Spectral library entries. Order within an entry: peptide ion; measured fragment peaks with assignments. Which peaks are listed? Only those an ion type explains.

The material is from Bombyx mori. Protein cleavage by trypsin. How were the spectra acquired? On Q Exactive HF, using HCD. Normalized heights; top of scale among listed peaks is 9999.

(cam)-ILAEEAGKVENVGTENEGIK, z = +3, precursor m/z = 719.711
143.118 / 9999 "a1"
256.203 / 5705 "a2"
937.463 / 5389 "y18++"
129.102 / 3406 "y1-H2O"
847.417 / 3334 "y8"
284.198 / 2091 "b2"
147.113 / 2050 "y1"
130.086 / 1511 "y1-NH3"
994.005 / 1308 "y19++"
1189.572 / 1259 "y11"
901.944 / 1221 "y17++"
1288.642 / 1056 "y12"
1060.530 / 869 "y10"
186.124 / 846 "int(GK)"
201.088 / 751 "int(AE)"
355.235 / 750 "b3"
946.486 / 674 "y9"
837.426 / 658 "y16++"
737.384 / 601 "y14++"
Confidence in the match: 0.85